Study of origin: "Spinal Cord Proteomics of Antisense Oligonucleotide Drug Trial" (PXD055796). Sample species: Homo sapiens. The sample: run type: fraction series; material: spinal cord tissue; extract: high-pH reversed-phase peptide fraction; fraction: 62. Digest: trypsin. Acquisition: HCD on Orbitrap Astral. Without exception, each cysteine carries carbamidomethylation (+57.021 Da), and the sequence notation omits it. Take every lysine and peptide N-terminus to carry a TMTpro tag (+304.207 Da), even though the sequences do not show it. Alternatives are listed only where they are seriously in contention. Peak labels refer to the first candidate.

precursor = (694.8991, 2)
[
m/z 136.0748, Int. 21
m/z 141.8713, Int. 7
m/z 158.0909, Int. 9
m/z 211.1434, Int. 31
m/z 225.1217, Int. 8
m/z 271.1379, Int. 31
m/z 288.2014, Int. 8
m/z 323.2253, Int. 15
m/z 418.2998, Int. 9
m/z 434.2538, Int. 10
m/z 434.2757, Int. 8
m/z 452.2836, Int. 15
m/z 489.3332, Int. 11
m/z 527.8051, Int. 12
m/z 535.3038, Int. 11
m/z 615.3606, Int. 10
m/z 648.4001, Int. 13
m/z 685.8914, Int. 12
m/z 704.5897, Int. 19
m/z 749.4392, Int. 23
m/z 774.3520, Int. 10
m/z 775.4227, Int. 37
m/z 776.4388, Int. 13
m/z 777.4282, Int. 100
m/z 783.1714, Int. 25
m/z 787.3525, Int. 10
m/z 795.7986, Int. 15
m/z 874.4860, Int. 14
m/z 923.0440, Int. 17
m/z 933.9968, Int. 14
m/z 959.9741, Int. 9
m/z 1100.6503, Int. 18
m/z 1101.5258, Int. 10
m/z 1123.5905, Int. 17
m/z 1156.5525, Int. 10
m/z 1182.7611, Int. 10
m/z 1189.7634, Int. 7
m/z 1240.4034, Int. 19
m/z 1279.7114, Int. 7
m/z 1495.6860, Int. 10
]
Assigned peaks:
b1 434.25
b2 535.30
b3 648.40
b4 777.43
b5 874.49
b7 1100.65
y3-H2O 271.14
a4 749.44
precursor-H2O++ 685.89
PLIQ internal 452.28
Hits:
- ETLEPLIQAA: confident, 98%
Mods: only the fixed ones
Theoretical neutral mass: 1387.7883 Da
Error: -3.4 ppm
Bonds covered: 6 of 9
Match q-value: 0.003
From protein: Unconventional myosin-Va (MYO5A, Q9Y4I1)
Organism: Homo sapiens
Neutral mass: 1387.784 Da
Peptide ends: one end was not made by the enzyme